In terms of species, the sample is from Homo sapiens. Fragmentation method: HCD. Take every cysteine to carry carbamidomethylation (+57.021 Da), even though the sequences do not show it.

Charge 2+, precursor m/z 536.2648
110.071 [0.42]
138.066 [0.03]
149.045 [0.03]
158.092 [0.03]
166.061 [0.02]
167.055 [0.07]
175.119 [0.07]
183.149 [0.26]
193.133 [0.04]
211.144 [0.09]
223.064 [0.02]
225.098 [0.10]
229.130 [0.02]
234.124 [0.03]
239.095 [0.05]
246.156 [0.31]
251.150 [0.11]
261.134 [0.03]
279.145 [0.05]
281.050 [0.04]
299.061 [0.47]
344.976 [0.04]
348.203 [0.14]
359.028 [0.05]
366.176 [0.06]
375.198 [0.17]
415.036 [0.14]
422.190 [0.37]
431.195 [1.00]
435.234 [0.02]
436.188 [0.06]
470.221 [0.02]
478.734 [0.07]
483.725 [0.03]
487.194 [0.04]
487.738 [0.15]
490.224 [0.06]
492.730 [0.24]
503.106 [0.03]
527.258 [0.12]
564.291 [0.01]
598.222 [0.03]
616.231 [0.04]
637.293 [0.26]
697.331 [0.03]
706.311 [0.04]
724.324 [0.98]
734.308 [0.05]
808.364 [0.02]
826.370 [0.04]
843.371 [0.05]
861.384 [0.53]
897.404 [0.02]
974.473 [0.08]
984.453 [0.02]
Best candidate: PLHSFDEAR (confidence 0.99)
Modifications: none
Chemical formula: C47H70N14O15
Calculated mass: 1070.5145 Da
Error: +0.5 ppm
Bond coverage: 8 of 8
Protein's organism: Homo sapiens
Measured neutral mass: 1070.515 Da
Residues whose order the peaks leave open: none
Marked peaks:
110.071 [0.42] = H immonium
138.066 [0.03] = unassigned
149.045 [0.03] = unassigned
158.092 [0.03] = y1-NH3
166.061 [0.02] = unassigned
167.055 [0.07] = unassigned
175.119 [0.07] = y1
183.149 [0.26] = a2
193.133 [0.04] = b2-H2O
211.144 [0.09] = b2
223.064 [0.02] = unassigned
225.098 [0.10] = int HS
229.130 [0.02] = y2-NH3
234.124 [0.03] = unassigned
239.095 [0.05] = unassigned
246.156 [0.31] = y2
251.150 [0.11] = int LH
261.134 [0.03] = unassigned
279.145 [0.05] = unassigned
281.050 [0.04] = unassigned
299.061 [0.47] = unassigned
344.976 [0.04] = unassigned
348.203 [0.14] = b3
359.028 [0.05] = unassigned
366.176 [0.06] = unassigned
375.198 [0.17] = y3
415.036 [0.14] = unassigned
422.190 [0.37] = y7-H2O²⁺
431.195 [1.00] = y7²⁺
435.234 [0.02] = b4
436.188 [0.06] = unassigned
470.221 [0.02] = unassigned
478.734 [0.07] = y8-H2O²⁺
483.725 [0.03] = unassigned
487.194 [0.04] = int HSFD
487.738 [0.15] = y8²⁺
490.224 [0.06] = y4
492.730 [0.24] = unassigned
503.106 [0.03] = unassigned
527.258 [0.12] = p-H2O²⁺
564.291 [0.01] = b5-H2O
598.222 [0.03] = unassigned
616.231 [0.04] = unassigned
637.293 [0.26] = y5
697.331 [0.03] = b6
706.311 [0.04] = y6-H2O
724.324 [0.98] = y6
734.308 [0.05] = unassigned
808.364 [0.02] = b7-H2O
826.370 [0.04] = b7
843.371 [0.05] = y7-H2O
861.384 [0.53] = y7
897.404 [0.02] = b8
974.473 [0.08] = y8
984.453 [0.02] = unassigned